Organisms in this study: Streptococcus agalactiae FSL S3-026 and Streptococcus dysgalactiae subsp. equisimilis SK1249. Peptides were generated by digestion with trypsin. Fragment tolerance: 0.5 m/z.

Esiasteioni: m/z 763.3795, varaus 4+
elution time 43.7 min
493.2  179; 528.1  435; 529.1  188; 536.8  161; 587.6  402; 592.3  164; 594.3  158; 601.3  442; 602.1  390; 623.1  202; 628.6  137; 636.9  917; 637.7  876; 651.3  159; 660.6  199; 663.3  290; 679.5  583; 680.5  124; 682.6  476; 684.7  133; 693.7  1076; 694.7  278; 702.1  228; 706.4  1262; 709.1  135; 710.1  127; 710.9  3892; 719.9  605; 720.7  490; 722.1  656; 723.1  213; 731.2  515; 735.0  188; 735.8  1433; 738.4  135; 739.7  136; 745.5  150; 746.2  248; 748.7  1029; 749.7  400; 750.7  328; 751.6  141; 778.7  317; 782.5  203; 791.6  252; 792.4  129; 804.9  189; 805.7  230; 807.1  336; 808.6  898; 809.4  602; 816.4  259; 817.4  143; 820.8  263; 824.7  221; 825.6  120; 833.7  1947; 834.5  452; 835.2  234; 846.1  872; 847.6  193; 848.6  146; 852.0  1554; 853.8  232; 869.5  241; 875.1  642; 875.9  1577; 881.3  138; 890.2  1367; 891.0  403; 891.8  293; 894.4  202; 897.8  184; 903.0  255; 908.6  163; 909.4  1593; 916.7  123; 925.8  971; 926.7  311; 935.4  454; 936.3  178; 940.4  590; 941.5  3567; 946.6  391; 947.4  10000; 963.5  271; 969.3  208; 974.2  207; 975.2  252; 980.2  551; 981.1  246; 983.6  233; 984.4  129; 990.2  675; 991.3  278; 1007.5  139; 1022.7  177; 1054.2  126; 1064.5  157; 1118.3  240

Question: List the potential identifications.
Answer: IVNTAEHELGHALGLGHNDQQHSVMQSK (confidence 0.99)

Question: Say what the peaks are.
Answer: y15++ 833.7; b17++ 875.9; y16++ 890.2; b13++ 693.7; y13++ 748.7; y17++ 925.8; b12++ 636.9; y22+++ 808.6; y7 816.4; b8 894.4; y7 M+1 817.4